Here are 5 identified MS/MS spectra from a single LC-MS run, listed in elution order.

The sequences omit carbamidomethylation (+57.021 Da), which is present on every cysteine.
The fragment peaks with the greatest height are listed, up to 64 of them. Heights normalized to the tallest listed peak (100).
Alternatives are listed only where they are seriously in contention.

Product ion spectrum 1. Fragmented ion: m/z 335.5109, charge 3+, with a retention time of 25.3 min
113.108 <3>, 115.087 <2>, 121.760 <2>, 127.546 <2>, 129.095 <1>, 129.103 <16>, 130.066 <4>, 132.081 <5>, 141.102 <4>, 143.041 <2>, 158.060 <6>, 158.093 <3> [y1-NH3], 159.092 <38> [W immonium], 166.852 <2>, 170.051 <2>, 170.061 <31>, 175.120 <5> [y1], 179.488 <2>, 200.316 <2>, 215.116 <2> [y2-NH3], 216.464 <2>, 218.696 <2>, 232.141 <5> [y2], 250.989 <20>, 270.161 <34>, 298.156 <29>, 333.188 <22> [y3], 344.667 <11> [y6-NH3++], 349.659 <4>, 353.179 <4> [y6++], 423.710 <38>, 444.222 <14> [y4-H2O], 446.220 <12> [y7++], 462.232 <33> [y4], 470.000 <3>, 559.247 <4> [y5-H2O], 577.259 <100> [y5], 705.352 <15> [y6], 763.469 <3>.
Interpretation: IWKDETGR
Confidence in the match: very strong
Runners-up: none in contention
PTMs: none; Formula: C44H69N13O14; Taxon: Homo sapiens; Precursor neutral mass: 1003.511 Da

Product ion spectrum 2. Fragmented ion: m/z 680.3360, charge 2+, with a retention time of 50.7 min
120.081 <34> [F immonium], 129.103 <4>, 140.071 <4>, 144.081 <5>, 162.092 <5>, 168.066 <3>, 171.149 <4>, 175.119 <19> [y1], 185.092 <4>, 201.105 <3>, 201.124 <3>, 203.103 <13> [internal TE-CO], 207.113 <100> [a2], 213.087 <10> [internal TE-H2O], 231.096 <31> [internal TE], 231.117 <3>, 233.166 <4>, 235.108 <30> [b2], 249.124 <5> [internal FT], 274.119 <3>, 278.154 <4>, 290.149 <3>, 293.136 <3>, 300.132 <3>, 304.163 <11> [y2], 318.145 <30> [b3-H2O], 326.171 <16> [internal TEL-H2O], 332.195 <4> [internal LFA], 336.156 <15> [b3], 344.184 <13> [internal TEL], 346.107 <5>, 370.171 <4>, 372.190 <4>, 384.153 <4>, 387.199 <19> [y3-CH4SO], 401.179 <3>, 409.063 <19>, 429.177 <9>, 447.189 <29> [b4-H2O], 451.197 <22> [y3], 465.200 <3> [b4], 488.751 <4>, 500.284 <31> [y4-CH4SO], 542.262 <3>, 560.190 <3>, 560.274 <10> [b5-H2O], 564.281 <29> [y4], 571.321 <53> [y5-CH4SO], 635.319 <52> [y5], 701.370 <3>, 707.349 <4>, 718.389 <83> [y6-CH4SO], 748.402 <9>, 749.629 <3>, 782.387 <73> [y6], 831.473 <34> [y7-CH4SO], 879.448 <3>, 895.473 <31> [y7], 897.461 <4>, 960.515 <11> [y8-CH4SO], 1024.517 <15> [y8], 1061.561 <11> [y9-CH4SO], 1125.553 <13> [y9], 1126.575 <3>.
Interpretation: SFTELFALM(ox)ER
Confidence in the match: very strong
Runners-up: none in contention
PTMs: oxidation on M9; Formula: C61H94N14O19S; Taxon: Homo sapiens; Precursor neutral mass: 1358.657 Da

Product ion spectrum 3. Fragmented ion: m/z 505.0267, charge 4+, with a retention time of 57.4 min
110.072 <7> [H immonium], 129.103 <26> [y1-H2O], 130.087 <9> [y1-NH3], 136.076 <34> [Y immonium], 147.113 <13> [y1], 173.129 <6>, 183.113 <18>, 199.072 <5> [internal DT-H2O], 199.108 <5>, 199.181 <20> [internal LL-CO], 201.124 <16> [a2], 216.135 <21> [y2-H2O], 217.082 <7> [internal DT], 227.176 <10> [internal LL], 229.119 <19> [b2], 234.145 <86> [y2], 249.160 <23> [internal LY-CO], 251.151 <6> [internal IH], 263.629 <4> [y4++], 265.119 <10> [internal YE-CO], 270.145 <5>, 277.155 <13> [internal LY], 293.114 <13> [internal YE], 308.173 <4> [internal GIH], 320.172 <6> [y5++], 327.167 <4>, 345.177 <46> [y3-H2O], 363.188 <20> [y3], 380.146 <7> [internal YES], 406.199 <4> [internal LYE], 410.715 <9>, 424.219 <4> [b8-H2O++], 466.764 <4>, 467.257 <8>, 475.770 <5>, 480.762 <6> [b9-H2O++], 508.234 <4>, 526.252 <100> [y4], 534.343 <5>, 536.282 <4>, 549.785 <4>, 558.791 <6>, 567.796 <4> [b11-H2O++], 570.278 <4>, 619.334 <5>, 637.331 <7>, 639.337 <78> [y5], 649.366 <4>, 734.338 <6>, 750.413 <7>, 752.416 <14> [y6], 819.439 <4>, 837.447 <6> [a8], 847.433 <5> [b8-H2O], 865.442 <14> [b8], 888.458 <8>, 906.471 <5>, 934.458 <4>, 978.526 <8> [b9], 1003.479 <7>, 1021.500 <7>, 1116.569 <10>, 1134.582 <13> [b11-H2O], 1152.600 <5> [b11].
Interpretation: LDTDGIHLLSSLLLYESK
Confidence in the match: very strong
Runners-up: none in contention
PTMs: none; Formula: C91H149N21O30; Taxon: Homo sapiens; Precursor neutral mass: 2016.078 Da

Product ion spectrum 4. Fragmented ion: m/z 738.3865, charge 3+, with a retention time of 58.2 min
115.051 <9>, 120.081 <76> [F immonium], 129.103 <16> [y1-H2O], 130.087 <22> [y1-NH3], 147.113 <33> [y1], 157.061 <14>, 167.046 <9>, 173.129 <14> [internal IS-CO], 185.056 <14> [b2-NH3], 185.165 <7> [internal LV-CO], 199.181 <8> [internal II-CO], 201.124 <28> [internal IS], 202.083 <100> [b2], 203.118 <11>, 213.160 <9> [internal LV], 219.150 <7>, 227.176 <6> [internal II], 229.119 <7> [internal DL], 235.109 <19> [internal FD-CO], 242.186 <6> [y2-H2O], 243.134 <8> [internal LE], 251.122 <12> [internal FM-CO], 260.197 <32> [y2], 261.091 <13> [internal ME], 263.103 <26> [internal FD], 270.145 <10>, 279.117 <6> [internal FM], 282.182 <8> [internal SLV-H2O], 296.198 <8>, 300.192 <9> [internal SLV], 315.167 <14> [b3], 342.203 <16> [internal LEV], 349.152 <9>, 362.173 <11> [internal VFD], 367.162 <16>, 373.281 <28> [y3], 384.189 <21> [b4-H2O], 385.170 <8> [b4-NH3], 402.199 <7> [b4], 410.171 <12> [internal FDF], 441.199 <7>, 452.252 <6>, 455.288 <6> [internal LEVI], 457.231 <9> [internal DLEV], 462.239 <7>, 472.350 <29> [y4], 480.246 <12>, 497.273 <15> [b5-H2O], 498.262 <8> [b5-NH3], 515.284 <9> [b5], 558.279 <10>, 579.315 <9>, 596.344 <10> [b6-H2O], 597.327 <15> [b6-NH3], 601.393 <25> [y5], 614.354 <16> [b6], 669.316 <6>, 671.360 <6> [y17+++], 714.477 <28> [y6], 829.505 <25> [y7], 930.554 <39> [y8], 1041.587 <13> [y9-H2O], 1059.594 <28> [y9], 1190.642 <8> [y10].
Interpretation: SNISLVFDFMETDLEVIIK
Confidence in the match: very strong
Runners-up: none in contention
PTMs: none; Formula: C101H161N21O32S; Taxon: Homo sapiens; Precursor neutral mass: 2212.138 Da

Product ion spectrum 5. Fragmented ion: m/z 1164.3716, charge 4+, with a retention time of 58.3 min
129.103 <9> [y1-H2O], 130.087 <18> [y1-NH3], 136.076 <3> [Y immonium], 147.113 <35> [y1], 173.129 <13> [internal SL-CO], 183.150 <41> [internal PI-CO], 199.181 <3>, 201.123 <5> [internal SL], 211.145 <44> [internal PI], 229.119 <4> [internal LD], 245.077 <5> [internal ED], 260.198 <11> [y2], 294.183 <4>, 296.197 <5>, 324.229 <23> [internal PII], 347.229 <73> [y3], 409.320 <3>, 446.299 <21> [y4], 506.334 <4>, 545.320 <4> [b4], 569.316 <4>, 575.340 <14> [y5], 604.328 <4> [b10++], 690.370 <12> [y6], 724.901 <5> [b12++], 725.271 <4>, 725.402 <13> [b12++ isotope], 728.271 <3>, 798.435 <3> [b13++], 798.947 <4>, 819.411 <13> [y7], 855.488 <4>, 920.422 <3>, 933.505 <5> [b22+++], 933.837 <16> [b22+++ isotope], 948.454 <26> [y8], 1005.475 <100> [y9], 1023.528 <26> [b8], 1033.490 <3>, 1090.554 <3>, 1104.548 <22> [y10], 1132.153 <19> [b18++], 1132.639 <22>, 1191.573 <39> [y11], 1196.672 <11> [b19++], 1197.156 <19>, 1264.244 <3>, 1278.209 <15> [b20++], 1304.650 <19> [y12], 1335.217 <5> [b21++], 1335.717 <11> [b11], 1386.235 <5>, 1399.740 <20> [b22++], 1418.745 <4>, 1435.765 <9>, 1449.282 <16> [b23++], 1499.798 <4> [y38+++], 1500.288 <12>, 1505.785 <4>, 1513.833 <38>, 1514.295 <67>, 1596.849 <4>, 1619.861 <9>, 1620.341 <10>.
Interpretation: RQFIYSLDLAQLFIWVLREYNEVEPIILSVGEEDEVSIK picked at isotope +1
Confidence in the match: strong
Runners-up: none in contention
PTMs: none; Formula: C216H334N50O64; Taxon: Homo sapiens; Precursor neutral mass: 4653.457 Da (M+1 peak)

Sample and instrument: The sample was prepared from Homo sapiens. For digestion, trypsin was used. Fragmentation | HCD.